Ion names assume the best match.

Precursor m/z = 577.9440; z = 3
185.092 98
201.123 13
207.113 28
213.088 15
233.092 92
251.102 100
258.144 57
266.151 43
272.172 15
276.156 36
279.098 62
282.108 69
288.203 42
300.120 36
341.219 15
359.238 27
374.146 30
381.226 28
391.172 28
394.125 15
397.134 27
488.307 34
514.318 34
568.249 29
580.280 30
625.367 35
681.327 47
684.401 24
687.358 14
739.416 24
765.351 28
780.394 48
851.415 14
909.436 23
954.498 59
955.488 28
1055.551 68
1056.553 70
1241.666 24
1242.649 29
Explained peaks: 276.156 is y2, 488.307 is y4, 625.367 is y5, 739.416 is y6, 954.498 is y8, 1055.551 is y9, 279.098 is b2, 394.125 is b3, 258.144 is y2-18, 251.102 is a2, 282.108 is int. DPS-18, 300.120 is int. DPS, 1056.553 is y9+i
Ranking:
1. YDDPSVTSQNHLVEK 0.99
Calculated mass: 1730.8111 Da | Precursor error: -0.6 ppm | Bonds covered: 8 of 14 | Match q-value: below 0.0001 | Precursor neutral mass: 1730.810 Da

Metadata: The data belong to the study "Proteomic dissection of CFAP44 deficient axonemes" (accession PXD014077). Taxonomy: Leishmania mexicana MHOM/GT/2001/U1103. Digest: trypsin. Instrument: Q Exactive; fragmentation: HCD.